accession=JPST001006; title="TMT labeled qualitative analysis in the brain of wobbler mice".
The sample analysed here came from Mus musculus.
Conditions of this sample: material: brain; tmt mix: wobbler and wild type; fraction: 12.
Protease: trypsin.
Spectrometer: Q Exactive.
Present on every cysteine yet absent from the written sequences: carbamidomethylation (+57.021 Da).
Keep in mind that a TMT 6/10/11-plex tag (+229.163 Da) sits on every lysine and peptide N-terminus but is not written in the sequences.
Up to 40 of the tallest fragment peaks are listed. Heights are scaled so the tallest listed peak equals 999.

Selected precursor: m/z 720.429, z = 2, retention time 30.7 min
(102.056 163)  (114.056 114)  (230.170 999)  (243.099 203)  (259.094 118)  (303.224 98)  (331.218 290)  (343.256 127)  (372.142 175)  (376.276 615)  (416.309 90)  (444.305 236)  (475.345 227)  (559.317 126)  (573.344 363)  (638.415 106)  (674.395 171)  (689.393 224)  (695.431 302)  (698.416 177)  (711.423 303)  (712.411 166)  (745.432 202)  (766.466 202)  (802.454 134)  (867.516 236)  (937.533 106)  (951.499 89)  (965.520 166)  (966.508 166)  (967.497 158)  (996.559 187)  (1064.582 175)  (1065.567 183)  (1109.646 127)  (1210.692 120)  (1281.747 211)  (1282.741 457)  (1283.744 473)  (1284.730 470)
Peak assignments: 102.056 E immonium, 230.170 intact tag, 303.224 a1, 331.218 b1, 376.276 y1, 416.309 a2, 444.305 b2, 475.345 y2, 573.344 b3, 638.415 y3, 674.395 b4, 695.431 y4, 711.423 precursor-18^2+, 745.432 b5, 766.466 y5, 802.454 b6, 867.516 y6, 965.520 b7, 996.559 y7, 1064.582 b8, 1109.646 y8
Interpretation: TLETAGYVK
Reliability: secure, 99%
PTMs: only the fixed ones
Theoretical neutral mass: 1438.8437 Da
Explained intensity: 58%
Measured neutral mass: 1438.843 Da
Order taken from the database: none